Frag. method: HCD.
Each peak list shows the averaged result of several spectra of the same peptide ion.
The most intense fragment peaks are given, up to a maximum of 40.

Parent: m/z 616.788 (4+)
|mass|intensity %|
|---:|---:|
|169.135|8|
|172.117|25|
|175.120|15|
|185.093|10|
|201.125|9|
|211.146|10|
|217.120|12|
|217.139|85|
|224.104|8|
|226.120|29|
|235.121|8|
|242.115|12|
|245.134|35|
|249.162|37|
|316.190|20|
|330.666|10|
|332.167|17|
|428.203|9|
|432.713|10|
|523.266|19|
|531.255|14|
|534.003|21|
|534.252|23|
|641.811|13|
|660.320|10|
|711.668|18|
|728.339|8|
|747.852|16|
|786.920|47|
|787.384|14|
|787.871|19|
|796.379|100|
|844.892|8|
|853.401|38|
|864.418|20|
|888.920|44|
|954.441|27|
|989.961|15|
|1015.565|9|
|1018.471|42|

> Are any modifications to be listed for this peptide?
No reportable modification.

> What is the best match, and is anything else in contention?
MLSPGAMANPPDRFDGFHSFNR [99%]

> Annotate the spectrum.
y1 (175.120) | internal SP (185.093) | internal LS (201.125) | a2 (217.139) | internal SPG-H2O (224.104) | internal PGA (226.120) | internal SPG (242.115) | b2 (245.134) | y5²⁺ (330.666) | b3 (332.167) | internal PGAMA (428.203) | y7²⁺ (432.713) | y4 (523.266) | y13³⁺ (531.255) | y19⁴⁺ (534.003) | y19⁴⁺ iso1 (534.252) | y10²⁺ (641.811) | y5 (660.320) | y19³⁺ (711.668) | internal PPDRFD (728.339) | y12²⁺ (747.852) | y13-NH3²⁺ (787.871) | y13²⁺ (796.379) | y14-NH3²⁺ (844.892) | y14²⁺ (853.401) | y7 (864.418) | y15²⁺ (888.920) | y16²⁺ (954.441) | y17²⁺ (989.961) | y18²⁺ (1018.471)